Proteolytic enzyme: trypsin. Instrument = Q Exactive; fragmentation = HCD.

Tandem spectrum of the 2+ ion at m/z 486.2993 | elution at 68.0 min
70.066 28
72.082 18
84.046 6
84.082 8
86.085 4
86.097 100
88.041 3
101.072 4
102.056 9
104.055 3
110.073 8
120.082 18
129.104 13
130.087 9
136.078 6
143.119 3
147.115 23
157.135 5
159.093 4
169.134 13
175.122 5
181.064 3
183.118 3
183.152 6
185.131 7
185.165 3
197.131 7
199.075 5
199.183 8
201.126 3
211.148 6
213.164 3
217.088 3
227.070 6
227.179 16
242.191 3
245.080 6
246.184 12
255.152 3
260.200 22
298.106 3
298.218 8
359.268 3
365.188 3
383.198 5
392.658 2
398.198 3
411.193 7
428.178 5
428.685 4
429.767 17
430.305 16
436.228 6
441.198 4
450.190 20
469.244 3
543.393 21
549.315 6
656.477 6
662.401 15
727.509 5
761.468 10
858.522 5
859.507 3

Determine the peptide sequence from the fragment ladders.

For the precursor at m/z 486.2993 in charge state 2+, the neutral mass is 970.584 Da.

Starting from water plus a proton (19.018), the y series reads from the C-terminus:
y1 147.115: +128.097 = K
y2 246.184: +99.069 = V
y3 359.268: +113.084 = L/I
y4 430.305: +71.037 = A
y5 543.393: +113.088 = L/I
y6 656.477: +113.084 = L/I
y7 727.509: +71.032 = A
What remains between the final y ion and the whole peptide (MH+)? 244.08 = perhaps D + E, or M(+15.99) + P (order unknown)

These singly charged ions give only part of the sequence: <gap 244.08>ALLALVK. Leu and Ile weigh the same, so both are written L.

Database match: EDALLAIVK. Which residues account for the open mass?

244.08 = ED (calculated 244.070)
Calculated mass 970.570 Da; observed 970.584 Da.

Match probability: 99%
Ion assignments: 147.115 y1 | 246.184 y2 | 359.268 y3 | 430.305 y4 | 543.393 y5 | 656.477 y6 | 727.509 y7 | 245.080 b2 | 129.104 y1-H2O | 130.087 y1-NH3 | 227.070 b2-H2O | 298.106 b3-H2O | 411.193 b4-H2O | 102.056 a1 | 217.088 a2 | 157.135 int(AL-CO) | 185.131 int(AL) | 185.165 int(IV-CO) | 199.183 int(LL-CO) | 213.164 int(IV) | 227.179 int(LL) | 298.218 int(ALL) | 72.082 immonium V | 84.046 immonium E-H2O | 84.082 immonium K-NH3 | 86.097 immonium L/I | 88.041 immonium D